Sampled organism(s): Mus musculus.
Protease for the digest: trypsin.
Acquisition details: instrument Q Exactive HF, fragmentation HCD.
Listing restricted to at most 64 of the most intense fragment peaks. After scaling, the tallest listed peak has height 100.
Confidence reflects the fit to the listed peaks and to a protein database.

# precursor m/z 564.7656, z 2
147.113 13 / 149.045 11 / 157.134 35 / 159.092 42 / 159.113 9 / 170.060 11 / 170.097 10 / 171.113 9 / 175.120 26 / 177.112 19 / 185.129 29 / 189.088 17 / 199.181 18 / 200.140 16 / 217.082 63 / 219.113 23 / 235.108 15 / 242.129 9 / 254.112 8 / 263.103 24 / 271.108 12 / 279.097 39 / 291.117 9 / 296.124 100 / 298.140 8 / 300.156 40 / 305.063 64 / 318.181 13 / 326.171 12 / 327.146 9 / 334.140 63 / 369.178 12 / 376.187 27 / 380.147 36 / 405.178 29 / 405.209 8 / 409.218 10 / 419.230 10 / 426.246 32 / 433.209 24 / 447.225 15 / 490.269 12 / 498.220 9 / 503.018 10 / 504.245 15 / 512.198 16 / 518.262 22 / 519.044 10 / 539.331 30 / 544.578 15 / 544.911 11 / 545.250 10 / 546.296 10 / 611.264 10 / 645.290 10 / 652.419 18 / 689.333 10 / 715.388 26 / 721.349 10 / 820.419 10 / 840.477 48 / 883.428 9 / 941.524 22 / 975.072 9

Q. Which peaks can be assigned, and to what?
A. {"y2 +YN": 296.12, "y4 +SE": 512.20, "y5 +V": 611.26, "b2 +AL": 185.13, "b3 +D": 300.16, "b4 +F": 447.23, "b5 +A": 518.26, "y2-NH3": 279.10, "a2": 157.13, "a4": 419.23, "a5": 490.27, "int. FAV": 318.18, "int. DFA": 334.14, "int. LDF": 376.19, "int. SEY": 380.15, "int. DFAV": 433.21}

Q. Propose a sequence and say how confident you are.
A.
1. ALDFAVSEYN, very strong

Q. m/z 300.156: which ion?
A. The ion observed at m/z 300.156 is b3. It represents the first 3 residues (ALD), charge 1+.

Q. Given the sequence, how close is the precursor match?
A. m/z calculated: 564.7640. Resulting error: +2.8 ppm.